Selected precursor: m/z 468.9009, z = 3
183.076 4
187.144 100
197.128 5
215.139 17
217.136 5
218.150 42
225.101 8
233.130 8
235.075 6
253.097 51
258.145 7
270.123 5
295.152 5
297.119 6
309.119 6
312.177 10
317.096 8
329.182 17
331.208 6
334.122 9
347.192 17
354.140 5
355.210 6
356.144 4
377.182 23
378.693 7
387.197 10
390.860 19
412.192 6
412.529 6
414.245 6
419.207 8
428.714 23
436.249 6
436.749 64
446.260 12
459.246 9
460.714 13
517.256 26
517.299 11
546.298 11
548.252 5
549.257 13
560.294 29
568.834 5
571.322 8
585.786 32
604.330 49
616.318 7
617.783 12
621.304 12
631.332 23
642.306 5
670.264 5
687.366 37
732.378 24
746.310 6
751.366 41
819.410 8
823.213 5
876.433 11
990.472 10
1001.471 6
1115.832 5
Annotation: y2 at 312.18; y3 at 459.25; y4 at 560.29; y5 at 631.33; y6 at 732.38; y7 at 819.41; y8 at 876.43; y9 at 990.47; b2 at 215.14; y2-NH3 at 295.15; b2-H2O at 197.13; a2 at 187.14
Top candidate: TIEANGSTATFHR (firm)
Chemical formula: C59H93N19O21
Calculated monoisotopic mass: 1403.6793 Da
Precursor mass error: +1.1 ppm
Intensity explained: 26%
Bonds covered: 9 of 12
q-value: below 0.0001
Protein: Methyltransferse, putative (CT2121, Q8KAN5)
Precursor neutral mass: 1403.681 Da
Likely interfering peptide: WM(+15.99)SAVEAK (2+, m/z 469.23): y2 at 218.15; b2 at 334.12; y3 at 347.19; y4 at 446.26; y5 at 517.30; y6 at 604.33; y7 at 751.37

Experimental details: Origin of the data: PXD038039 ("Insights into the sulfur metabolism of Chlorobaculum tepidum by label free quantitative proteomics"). The specimen is from Chlorobaculum tepidum TLS. Sample conditions: material: whole cell lysate; time: 20 hours post incubation. Digestion enzyme: trypsin. How were the ions fragmented? By HCD.